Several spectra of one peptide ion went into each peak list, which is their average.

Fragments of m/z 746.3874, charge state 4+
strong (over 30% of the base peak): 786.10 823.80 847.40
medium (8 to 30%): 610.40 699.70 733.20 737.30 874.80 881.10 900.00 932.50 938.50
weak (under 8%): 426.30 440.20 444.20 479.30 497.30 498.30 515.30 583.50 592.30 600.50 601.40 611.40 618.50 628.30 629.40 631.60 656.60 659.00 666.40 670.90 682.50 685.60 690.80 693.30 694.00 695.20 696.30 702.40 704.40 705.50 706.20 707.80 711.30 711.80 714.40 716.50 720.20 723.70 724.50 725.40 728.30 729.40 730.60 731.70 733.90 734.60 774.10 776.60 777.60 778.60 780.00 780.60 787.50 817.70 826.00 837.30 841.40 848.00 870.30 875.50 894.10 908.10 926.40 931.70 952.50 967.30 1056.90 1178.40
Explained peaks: b6-H2O+ at 497.30; b6-H2O+ 13C at 498.30; b7-H2O+ at 610.40; b7-H2O+ 13C at 611.40; b7+ at 628.30; b7+ 13C at 629.40; b15++ at 716.50; y15++ at 776.60; y23+++ at 786.10; y24+++ at 823.80; y25+++ at 847.40; y17++ at 874.80; y26+++ at 881.10; y27+++ at 900.00; y18++ at 931.70; y28-H2O+++ or y28-NH3+++ at 932.50; y28+++ at 938.50
Proposed peptide: GIDGTALPSTHANPVAAPSTATTQHTQLPK
Reliability: confident
Elemental formula: C128H208N38O44
Monoisotopic mass: 2981.5207 Da

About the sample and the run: The sample under study is from Schizosaccharomyces pombe. Frag. method: CID. Fragment tolerance: 0.5 m/z.